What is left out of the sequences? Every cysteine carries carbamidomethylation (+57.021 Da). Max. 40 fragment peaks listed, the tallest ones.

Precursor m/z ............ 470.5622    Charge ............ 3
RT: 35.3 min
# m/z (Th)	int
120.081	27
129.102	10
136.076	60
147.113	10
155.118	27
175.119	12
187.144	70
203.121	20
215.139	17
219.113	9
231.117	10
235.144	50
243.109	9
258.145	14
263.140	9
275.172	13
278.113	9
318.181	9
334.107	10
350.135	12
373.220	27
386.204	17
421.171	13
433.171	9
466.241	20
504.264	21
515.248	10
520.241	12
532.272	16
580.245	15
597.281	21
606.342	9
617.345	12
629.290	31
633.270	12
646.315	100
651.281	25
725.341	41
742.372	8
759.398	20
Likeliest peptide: VMSDFAINQEQK (near certain, 99%)
Modifications: none | Matched intensity: 50% | Backbone bonds with an ion: 8 of 11 | Taxon: Homo sapiens
Fragment ions:
m/z 147.113: y1
m/z 275.172: y2
m/z 532.272: y4
m/z 646.315: y5
m/z 759.398: y6
m/z 231.117: b2
m/z 433.171: b4
m/z 580.245: b5
m/z 651.281: b6
m/z 129.102: y1-H2O
m/z 258.145: y2-NH3
m/z 386.204: y3-H2O
m/z 515.248: y4-NH3
m/z 629.290: y5-NH3
m/z 742.372: y6-NH3
m/z 633.270: b6-H2O
m/z 203.121: a2
m/z 219.113: FA internal
m/z 243.109: NQ internal
m/z 334.107: MSD internal
m/z 350.135: SDF internal
m/z 421.171: SDFA internal
m/z 120.081: immonium F

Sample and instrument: The sample is from Homo sapiens. The peptides result from digestion with trypsin. MS2 fragmentation method: HCD.